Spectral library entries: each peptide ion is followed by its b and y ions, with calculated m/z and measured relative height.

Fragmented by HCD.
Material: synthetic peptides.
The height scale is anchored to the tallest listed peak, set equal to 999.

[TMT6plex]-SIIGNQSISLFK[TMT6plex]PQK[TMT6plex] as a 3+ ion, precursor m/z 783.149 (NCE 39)
301.1972 (20) [y3++]
317.2022 (330) [b1]
376.2757 (280) [y1]
430.2863 (410) [b2]
479.8261 (110) [y4++]
504.3343 (70) [y2]
543.3704 (300) [b3]
553.3604 (100) [y5++]
600.3918 (170) [b4]
601.3871 (999) [y3]
609.9023 (60) [y6++]
653.4184 (90) [y7++]
709.9604 (40) [y8++]
714.4348 (130) [b5]
753.4764 (40) [y9++]
817.5057 (20) [y10++]
842.4933 (110) [b6]
874.0295 (180) [b12++]
874.5272 (150) [y11++]
903.0379 (80) [y12++]
929.5254 (110) [b7]
958.6450 (100) [y4]
986.5852 (10) [b14++]
1016.1219 (20) [y14++]
1042.6094 (50) [b8]
1105.7134 (70) [y5]
1129.6415 (60) [b9]
1218.7975 (20) [y6]
1242.7255 (30) [b10]
1305.8295 (50) [y7]
1389.7939 (30) [b11]
1418.9136 (10) [y8]

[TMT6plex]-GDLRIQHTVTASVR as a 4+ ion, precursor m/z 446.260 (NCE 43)
175.1190 (400) [y1]
274.1874 (60) [y2]
287.1917 (70) [b1]
336.2055 (300) [b4++]
350.5400 (20) [b7+++]
361.2194 (210) [y3]
392.7476 (80) [b5++]
402.2186 (999) [b2]
432.2565 (260) [y4]
456.7769 (500) [b6++]
515.3027 (100) [b3]
525.3063 (140) [b7++]
533.3042 (549) [y5]
575.8301 (20) [b8++]
632.3726 (110) [y6]
733.4203 (30) [y7]
784.4879 (10) [b5]
912.5464 (20) [b6]

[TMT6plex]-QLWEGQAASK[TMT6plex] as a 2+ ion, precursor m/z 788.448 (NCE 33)
358.2288 (999) [b1]
376.2757 (689) [y1]
463.3078 (400) [y2]
471.3128 (969) [b2]
534.3448 (350) [y3]
605.3820 (280) [y4]
657.3922 (320) [b3]
786.4348 (559) [b4]
790.4620 (829) [y6]
919.5046 (490) [y7]
971.5148 (250) [b6]
1042.5519 (250) [b7]
1105.5840 (470) [y8]
1113.5890 (150) [b8]
1200.6211 (130) [b9]
1218.6680 (420) [y9]

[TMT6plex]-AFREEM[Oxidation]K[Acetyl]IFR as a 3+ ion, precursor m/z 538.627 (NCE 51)
175.1190 (999) [y1]
301.2073 (779) [b1]
302.6920 (230) [b3++]
303.1921 (110) [y4++]
322.1874 (340) [y2]
367.2133 (80) [b4++]
431.7346 (250) [b5++]
435.2714 (260) [y3]
448.2757 (390) [b2]
604.3768 (20) [b3]
605.3770 (180) [y4]
862.4620 (30) [b5]

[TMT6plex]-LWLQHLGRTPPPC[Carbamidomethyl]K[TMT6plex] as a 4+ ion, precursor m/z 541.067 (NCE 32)
343.2543 (100) [b1]
365.7096 (200) [y4++]
376.2757 (799) [y1]
414.2360 (200) [y5++]
445.6013 (200) [b9+++]
454.2712 (500) [b5++]
464.5975 (400) [y10+++]
477.9523 (200) [b10+++]
510.3032 (300) [b11+++]
510.8132 (100) [b6++]
529.3336 (400) [b2]
536.3064 (599) [y2]
571.3211 (999) [y8++]
627.8632 (999) [y9++]
633.3591 (799) [y3]
642.4177 (400) [b3]
667.8984 (200) [b9++]
696.3926 (999) [y10++]
730.4119 (300) [y4]
760.4219 (100) [y11++]
770.4763 (599) [b4]

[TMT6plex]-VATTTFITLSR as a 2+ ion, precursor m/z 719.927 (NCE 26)
175.1190 (300) [y1]
262.1510 (40) [y2]
329.2386 (799) [b1]
375.2350 (60) [y3]
400.2757 (310) [b2]
476.2827 (60) [y4]
501.3234 (160) [b3]
589.3668 (60) [y5]
602.3711 (120) [b4]
736.4352 (60) [y6]
837.4828 (120) [y7]
850.4872 (220) [b6]
938.5306 (190) [y8]
963.5712 (250) [b7]
1039.5782 (360) [y9]
1064.6189 (180) [b8]
1110.6154 (999) [y10]
1264.7350 (200) [b10]

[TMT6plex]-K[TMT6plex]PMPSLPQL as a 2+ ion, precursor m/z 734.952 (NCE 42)
132.1019 (20) [y1]
260.1605 (170) [y2]
357.2133 (480) [y3]
456.7907 (60) [b4++]
470.2973 (20) [y4]
500.3067 (999) [b5++]
556.8488 (200) [b6++]
587.4281 (989) [b1]
654.3821 (10) [y6]
669.4044 (10) [b8++]
684.4809 (60) [b2]
815.5214 (190) [b3]
912.5741 (10) [b4]
999.6061 (190) [b5]
1112.6902 (50) [b6]

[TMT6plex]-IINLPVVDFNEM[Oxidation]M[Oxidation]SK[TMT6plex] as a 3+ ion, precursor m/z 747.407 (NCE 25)
305.6752 (30) [y3++]
343.2543 (40) [b1]
376.2757 (270) [y1]
379.1929 (250) [y4++]
443.7142 (90) [y5++]
456.3383 (60) [b2]
463.3078 (480) [y2]
500.7357 (160) [y6++]
570.3813 (190) [b3]
574.2699 (170) [y7++]
610.3431 (340) [y3]
631.7834 (60) [y8++]
681.3176 (50) [y9++]
683.4653 (999) [b4]
757.3785 (290) [y4]
779.3782 (40) [y11++]
879.5865 (500) [b6]
886.4211 (180) [y5]
978.6549 (310) [b7]
1000.4641 (170) [y6]
1093.6819 (390) [b8]
1147.5325 (40) [y7]
1240.7502 (180) [b9]
1262.5594 (90) [y8]
1354.7932 (90) [b10]
1361.6278 (40) [y9]
1483.8358 (50) [b11]

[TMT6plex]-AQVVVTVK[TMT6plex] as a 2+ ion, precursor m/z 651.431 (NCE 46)
301.2073 (539) [b1]
376.2757 (380) [y1]
429.2659 (999) [b2]
475.3441 (160) [y2]
501.3315 (50) [y7++]
528.3343 (659) [b3]
576.3918 (230) [y3]
627.4027 (480) [b4]
675.4603 (140) [y4]
726.4711 (170) [b5]
774.5287 (80) [y5]
827.5188 (70) [b6]
873.5970 (20) [y6]

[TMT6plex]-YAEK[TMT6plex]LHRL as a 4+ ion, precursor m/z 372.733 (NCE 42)
213.1346 (150) [y3++]
269.6766 (10) [y4++]
288.2030 (220) [y2]
393.2336 (999) [b1]
425.2619 (539) [y3]
448.3056 (50) [y5++]
464.2707 (509) [b2]
475.7892 (70) [b4++]
512.8269 (10) [y6++]
538.3460 (110) [y4]
548.3455 (20) [y7++]
593.3132 (120) [b3]

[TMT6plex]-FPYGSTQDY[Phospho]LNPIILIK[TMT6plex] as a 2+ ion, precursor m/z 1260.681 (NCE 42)
376.2757 (999) [y1]
377.2386 (979) [b1]
474.2914 (110) [b2]
489.3598 (539) [y2]
602.4438 (549) [y3]
637.3547 (230) [b3]
694.3762 (200) [b4]
715.5280 (280) [y4]
781.4082 (200) [b5]
828.6120 (30) [y5]
882.4559 (120) [b6]
925.6647 (280) [y6]
1010.5145 (100) [b7]
1039.7076 (50) [y7]
1125.5414 (340) [b8]
1368.5710 (70) [b9]
1481.6552 (30) [b10]
1595.6980 (80) [b11]